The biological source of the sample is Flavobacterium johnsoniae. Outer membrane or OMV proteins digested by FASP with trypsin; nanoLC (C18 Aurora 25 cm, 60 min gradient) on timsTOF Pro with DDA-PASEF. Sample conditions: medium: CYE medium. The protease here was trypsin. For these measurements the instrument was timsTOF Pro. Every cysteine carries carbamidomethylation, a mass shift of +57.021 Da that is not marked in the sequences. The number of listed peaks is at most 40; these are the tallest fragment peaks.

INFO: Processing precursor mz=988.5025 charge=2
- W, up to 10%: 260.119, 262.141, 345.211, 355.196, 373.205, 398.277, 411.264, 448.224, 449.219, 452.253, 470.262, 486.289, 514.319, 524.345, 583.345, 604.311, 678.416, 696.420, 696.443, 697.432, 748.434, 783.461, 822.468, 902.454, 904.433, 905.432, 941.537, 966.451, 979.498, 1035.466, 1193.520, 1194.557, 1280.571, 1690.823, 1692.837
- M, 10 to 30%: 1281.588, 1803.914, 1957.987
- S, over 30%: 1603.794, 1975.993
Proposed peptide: TALSPIISGTMNWGVWDK
Chance of being right: 99%
Other contenders: none in contention
PTMs: none
Chemical formula: C90H138N22O26S
Calculated monoisotopic mass: 1974.9873 Da
Mass error: +1.6 ppm
Explained intensity: 78%
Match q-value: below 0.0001
Measured neutral mass: 1974.990 Da
Residues the ladder does not order: T1-A2, G9-T10, N12-W13, G14-V15, D17-K18
Fragment annotation: y(2) at 262.141, a(4) at 345.211, b(4)-H2O at 355.196, b(4) at 373.205, y(3) at 448.224, b(5)-H2O at 452.253, b(5) at 470.262, b(6) at 583.345, y(5) at 604.311, b(7)-H2O at 678.416, b(7) at 696.420, b(8) at 783.461, b(9)-H2O at 822.468, y(16)++ at 902.454, y(7) at 904.433, b(10) at 941.537, prec-H2O++ at 979.498, y(8) at 1035.466, y(10) at 1193.520, y(11) at 1280.571, y(14) at 1603.794, y(15) at 1690.823, y(16) at 1803.914, prec at 1975.993